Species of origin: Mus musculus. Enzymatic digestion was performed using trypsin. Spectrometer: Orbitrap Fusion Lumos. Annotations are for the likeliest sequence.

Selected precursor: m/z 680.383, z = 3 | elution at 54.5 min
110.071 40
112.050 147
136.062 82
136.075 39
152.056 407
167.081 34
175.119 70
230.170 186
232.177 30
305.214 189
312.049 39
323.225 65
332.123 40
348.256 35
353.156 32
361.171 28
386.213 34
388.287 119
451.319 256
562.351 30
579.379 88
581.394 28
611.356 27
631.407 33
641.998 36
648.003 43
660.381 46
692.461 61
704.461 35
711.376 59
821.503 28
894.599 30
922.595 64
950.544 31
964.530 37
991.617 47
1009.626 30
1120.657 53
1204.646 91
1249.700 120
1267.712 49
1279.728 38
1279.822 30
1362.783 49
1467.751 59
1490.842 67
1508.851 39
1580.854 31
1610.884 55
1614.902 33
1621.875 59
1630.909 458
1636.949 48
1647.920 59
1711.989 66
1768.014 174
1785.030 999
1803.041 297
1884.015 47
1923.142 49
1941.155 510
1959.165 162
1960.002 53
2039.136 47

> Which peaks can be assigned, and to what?
451.319: y1 +K(+304.21) | 579.379: y2 +Q | 692.461: y3 +I | 821.503: y4 +E | 950.544: y5 +E | 922.595: b3 +(+304.21)-K(+304.21)GQ | 562.351: y2-17 | 1204.646: y8-98 | 991.617: b4-98 | 1120.657: b5-98 | 1249.700: b6-98 | 1362.783: b7-98 | 1490.842: b8-98 | 894.599: a3 | 2039.136: prec | 305.214: intact tag

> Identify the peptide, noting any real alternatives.
(+304.21)-K(+304.21)GQS(+79.97)EEIQK(+304.21) [confident, 99%]

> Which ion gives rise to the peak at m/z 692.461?
m/z 692.461 represents y3, namely the last 3 residues (IQK), charge 1+.